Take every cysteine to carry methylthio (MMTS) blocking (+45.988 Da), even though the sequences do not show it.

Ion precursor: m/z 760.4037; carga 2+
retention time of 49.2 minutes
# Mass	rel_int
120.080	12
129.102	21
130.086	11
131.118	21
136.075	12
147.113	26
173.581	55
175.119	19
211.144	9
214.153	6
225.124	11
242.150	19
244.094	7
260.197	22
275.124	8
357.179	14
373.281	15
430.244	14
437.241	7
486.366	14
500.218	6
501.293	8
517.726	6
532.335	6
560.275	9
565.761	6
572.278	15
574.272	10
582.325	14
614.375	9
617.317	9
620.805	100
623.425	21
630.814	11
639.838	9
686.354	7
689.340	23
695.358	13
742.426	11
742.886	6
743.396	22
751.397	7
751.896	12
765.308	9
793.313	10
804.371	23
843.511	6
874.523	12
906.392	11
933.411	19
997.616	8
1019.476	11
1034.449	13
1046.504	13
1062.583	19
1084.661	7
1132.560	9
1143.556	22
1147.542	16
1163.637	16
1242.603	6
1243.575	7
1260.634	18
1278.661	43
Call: LQDTGMNHHLLLK (near certain, 99%)
PTMs: none | Elemental formula: C66H110N20O19S | Precursor error: -3.2 ppm | Share of listed intensity explained: 46% | Cleavages seen: 9 of 12 | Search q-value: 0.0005 | Source protein: Nucleobindin-2 (Nucb2, P81117) | Position in protein: 125-137 | Measured neutral mass: 1518.793 Da
Assignments:
129.102 y1-H2O
130.086 y1-NH3
147.113 y1
214.153 a2
225.124 b2-NH3
242.150 b2
244.094 int. QD
260.197 y2
275.124 int. HH
357.179 b3
373.281 y3
486.366 y4
501.293 int. HHLL
517.726 b9++
565.761 b10-NH3++
574.272 b10++
582.325 y10++
623.425 y5
630.814 b11++
639.838 y11++
695.358 y12-NH3++
751.397 parent-H2O++
751.896 parent-NH3++
874.523 y7
1034.449 b9
1062.583 y9
1147.542 b10
1163.637 y10
1242.603 b11-H2O
1243.575 b11-NH3
1260.634 b11
1278.661 y11

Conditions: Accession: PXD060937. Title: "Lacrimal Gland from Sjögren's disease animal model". The sample comes from Mus musculus. Sample details: material: lacrimal gland; strain: BALB/c; health: healthy control; time: 38 weeks of age; extract: urea lysate, S-Trap tryptic digest. Cleaved with trypsin. Fragment spectra were generated by HCD and measured on Orbitrap Fusion ETD.